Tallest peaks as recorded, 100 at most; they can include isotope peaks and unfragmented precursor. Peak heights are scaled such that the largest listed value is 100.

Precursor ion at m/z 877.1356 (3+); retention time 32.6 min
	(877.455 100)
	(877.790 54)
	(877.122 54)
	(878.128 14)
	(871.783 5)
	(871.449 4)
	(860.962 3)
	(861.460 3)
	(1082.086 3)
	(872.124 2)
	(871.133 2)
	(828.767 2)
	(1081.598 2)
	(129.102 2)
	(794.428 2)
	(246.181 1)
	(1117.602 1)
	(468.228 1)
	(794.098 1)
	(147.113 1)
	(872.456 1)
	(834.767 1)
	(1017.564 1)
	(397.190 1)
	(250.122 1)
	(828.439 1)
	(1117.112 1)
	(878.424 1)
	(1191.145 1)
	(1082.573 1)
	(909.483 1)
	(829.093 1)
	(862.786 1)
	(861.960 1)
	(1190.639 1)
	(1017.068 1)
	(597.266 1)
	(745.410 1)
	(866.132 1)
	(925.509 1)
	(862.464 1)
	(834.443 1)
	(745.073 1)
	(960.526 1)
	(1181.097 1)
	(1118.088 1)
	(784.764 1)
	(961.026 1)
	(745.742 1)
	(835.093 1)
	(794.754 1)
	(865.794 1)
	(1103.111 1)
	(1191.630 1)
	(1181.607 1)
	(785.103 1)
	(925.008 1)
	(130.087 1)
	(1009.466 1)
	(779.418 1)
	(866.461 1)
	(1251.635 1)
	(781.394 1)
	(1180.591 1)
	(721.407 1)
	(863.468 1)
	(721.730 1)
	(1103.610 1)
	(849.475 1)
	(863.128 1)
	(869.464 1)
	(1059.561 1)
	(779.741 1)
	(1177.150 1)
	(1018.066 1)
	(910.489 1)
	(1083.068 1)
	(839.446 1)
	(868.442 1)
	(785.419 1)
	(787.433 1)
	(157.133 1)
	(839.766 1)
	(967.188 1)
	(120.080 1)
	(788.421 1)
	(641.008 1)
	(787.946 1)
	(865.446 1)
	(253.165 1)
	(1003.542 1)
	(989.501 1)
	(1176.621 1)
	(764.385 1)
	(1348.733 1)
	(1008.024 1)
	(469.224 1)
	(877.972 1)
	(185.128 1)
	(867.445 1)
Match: IRTQISAAHTREQLDKAIEAFCK [99%]
PTMs: none
Formula: C113H189N35O35S
Matched intensity: 15%
Bond coverage: 9 of 22
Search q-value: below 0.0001
Species: Akkermansia muciniphila
Assignments: imm. F (120.080); y1-18 (129.102); y1-17 (130.087); y1 (147.113); int(AI-28) (157.133); int(AI) (185.128); y2 (250.122); b2-17 (253.165); y3 (397.190); y4 (468.228); y5 (597.266); y7 (781.394); b15^2 (860.962); b15^2 M+1 (861.460); b15^2 M+2 (861.960); b15^2 M+3 (862.464); precursor-18^3 (871.133); precursor-17^3 (871.449); precursor-17^3 M+1 (871.783); precursor-17^3 M+2 (872.124); precursor-17^3 M+3 (872.456); y8 (909.483); y8 M+1 (910.489); b16^2 (925.008); b16^2 M+1 (925.509); b17^2 (960.526); b17^2 M+1 (961.026); b18^2 (1017.068); b18^2 M+1 (1017.564); b18^2 M+2 (1018.066); b19^2 (1081.598); b20^2 (1117.112); y21^2 (1180.591); y21^2 M+1 (1181.097); y21^2 M+2 (1181.607); b21^2 (1190.639); b21^2 M+1 (1191.145)

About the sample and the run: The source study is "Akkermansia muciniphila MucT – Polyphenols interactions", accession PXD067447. The sample is from Akkermansia muciniphila ATCC BAA-835. Recorded for this sample: strain: MucT (ATCC BAA-835); material: cells; medium: basal medium; treatment: vehicle control; time: 12 h. The protease here was trypsin. Fragment spectra were generated by HCD and measured on Orbitrap Exploris 480.